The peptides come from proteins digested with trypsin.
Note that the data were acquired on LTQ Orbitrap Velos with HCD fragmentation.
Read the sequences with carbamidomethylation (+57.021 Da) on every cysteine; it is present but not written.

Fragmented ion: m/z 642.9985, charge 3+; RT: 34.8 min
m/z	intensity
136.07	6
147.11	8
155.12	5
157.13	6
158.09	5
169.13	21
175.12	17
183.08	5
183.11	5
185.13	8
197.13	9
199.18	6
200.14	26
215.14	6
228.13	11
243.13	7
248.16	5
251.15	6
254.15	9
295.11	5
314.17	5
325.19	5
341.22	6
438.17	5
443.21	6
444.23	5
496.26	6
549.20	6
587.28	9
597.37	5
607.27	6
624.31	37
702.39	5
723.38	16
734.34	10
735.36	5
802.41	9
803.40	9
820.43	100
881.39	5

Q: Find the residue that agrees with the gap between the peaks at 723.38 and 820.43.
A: The match is proline (P): gap 97.05, residue mass 97.05.

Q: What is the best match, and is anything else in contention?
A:
#1 LAMQE[Methyl]FM[Oxidation]ILPVGASSFR	fairly confident, 85%

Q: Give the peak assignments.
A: 175.12 = y1, 624.31 = y6, 723.38 = y7, 820.43 = y8, 185.13 = b2, 444.23 = b4, 587.28 = b5, 881.39 = b7, 158.09 = y1-NH3, 802.41 = y8-H2O, 803.40 = y8-NH3, 157.13 = a2, 169.13 = internal PV-CO, 197.13 = internal PV, 228.13 = internal VGA, 254.15 = internal PVG, 325.19 = internal PVGA, 438.17 = internal E[Methyl]FM[Oxidation]

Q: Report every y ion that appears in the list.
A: y1, y6, y7 and y8.

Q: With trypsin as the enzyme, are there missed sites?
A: None present.

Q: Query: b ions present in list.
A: b2, b4, b5 and b7.

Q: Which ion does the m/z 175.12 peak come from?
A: Assignment for m/z 175.12: y1, i.e. the last residue (R), charge 1+.